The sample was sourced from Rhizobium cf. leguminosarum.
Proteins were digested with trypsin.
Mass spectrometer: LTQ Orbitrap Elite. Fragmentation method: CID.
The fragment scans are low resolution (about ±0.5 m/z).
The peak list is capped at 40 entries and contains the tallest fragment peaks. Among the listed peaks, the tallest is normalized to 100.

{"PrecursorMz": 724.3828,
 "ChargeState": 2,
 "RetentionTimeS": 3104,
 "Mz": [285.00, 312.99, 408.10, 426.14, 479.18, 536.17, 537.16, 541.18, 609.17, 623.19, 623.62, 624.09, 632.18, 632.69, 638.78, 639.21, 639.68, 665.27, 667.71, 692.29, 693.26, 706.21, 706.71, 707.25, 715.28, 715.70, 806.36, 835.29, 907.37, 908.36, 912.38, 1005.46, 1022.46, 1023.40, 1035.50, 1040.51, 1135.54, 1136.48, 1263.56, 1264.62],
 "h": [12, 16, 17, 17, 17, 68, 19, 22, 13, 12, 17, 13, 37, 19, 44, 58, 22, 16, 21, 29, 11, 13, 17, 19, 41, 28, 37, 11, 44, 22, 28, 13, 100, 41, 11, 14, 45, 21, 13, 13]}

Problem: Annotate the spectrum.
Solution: 408.10 is y4; 479.18 is y5 +A; 536.17 is y6 +G; 692.29 is y8 +GV; 806.36 is y9 +N; 907.37 is y10 +T; 1022.46 is y11 +D; 1135.54 is y12 +L; 1263.56 is y14 +GA; 632.18 is y14++; 667.71 is y15++ +A; 312.99 is b4; 426.14 is b5 +L; 541.18 is b6 +D; 912.38 is b10; 1040.51 is b12 +GA; 1005.46 is y11-NH3; 623.19 is y14-H2O++; 715.28 is prec-H2O++; 537.16 is y6 13C; 693.26 is y8 13C; 908.36 is y10 13C; 1023.40 is y11 13C

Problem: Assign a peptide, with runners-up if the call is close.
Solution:
1. LAGALDTNGVGAGGFK (prob. 99%)